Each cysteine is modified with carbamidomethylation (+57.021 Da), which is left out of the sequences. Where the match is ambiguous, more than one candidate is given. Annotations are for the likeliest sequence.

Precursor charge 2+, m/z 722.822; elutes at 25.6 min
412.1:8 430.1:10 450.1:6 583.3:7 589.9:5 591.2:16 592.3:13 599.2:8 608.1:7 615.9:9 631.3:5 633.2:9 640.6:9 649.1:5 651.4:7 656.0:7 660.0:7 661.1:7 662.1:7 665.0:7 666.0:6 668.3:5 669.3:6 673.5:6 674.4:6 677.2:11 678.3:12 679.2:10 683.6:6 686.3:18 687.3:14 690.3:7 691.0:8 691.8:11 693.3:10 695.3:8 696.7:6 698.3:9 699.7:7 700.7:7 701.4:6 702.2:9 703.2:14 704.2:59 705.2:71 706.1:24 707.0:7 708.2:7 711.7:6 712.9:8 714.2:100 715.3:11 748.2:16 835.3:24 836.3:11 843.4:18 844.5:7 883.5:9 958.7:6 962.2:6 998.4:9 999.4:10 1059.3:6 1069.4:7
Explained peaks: 450.1 [y4]; 677.2 [y6]; 748.2 [y7]; 835.3 [y8]; 998.4 [y9]; 1069.4 [y10]; 430.1 [b4-NH3]; 714.2 [p-H2O++]; 836.3 [y8 iso1]
Assignment: QCSAYSANLSSEK
Chance of being right: 0.99
Alternatives: none
Share of listed intensity explained: 25%

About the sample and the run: Digestion protease: trypsin. The fragments were produced by CID. MS2 resolution: low (0.5 m/z tolerance).